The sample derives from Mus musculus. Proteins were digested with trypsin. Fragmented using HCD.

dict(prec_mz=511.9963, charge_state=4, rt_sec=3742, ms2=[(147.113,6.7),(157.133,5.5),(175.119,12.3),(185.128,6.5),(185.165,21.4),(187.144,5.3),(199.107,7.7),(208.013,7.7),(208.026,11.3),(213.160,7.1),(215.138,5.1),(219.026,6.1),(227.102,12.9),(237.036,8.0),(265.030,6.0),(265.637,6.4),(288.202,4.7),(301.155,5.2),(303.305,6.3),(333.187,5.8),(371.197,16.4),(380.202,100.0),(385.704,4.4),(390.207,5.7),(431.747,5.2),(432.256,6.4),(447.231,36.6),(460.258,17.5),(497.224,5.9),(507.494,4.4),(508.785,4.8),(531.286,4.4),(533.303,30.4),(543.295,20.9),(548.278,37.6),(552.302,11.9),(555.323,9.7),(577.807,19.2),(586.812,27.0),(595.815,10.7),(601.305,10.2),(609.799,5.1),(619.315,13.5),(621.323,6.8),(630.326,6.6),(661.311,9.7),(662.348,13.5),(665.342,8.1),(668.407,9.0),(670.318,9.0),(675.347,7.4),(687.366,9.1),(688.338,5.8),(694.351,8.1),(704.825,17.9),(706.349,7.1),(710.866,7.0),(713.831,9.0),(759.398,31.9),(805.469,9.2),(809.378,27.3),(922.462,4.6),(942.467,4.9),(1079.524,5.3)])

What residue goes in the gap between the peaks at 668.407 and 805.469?
The distance between the peaks is 137.062, which fits the residue mass of histidine (H), 137.059.

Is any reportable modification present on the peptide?
Yes, report deamidation on Q5 and methylthio (MMTS) blocking on C13.

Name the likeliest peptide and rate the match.
RVLGQ(+0.98)LHGGPSSC(+45.99)SATGTNR
Match confidence: 0.95

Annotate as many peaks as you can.
y1 (175.119), y3 (390.207), y4 (447.231), y5 (548.278), y6 (619.315), y7 (706.349), b5 (555.323), b6 (668.407), b7 (805.469), b8 2+ (431.747), b9 2+ (460.258), b10 2+ (508.785), b11 2+ (552.302), b12 2+ (595.815), b13 2+ (670.318), b14 2+ (713.831), y5-H2O 2+ (265.637), y6-H2O (601.305), y6-H2O 2+ (301.155), y7-H2O (688.338), b11-H2O 2+ (543.295), b12-H2O 2+ (586.812), b13-H2O 2+ (661.311), b14-H2O 2+ (704.825), prec-H2O 4+ (507.494), internal VL-CO (185.165), internal VL (213.160), internal SC(+45.99)-H2O (219.026), internal SC(+45.99) (237.036)

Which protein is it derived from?
Protease 1 (P15636, Achromobacter lyticus), residues 409 to 428.

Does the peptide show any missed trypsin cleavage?
1, located after R1.